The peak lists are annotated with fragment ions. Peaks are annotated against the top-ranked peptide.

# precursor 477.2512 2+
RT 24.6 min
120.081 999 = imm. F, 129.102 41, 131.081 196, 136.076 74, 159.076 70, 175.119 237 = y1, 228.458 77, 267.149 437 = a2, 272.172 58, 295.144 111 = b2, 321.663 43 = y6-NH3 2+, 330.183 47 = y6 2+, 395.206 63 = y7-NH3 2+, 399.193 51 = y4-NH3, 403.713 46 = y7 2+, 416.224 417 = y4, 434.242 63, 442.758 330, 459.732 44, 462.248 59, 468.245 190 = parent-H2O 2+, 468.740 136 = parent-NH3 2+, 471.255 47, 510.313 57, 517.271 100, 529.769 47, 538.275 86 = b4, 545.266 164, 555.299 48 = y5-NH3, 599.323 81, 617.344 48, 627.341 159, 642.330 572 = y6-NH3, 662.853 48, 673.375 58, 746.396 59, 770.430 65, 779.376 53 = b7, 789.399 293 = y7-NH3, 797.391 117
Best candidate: FFSRPSGR [95%]
Chemical formula: C43H64N14O11 | Calculated monoisotopic mass: 952.4879 Da | Error: -0.1 ppm | Intensity explained: 65% | Bonds covered: 4 of 7 | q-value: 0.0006 | Protein's organism: Homo sapiens

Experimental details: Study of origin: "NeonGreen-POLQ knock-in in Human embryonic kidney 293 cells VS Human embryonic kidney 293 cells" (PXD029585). The sample was prepared from Homo sapiens. Sample details: strain: HEK-293T; material: nuclear extract; extract: mNeonGreen-Trap immunoprecipitation. Proteolysis: trypsin. Instrument: Orbitrap Exploris 480 (fragmentation by HCD).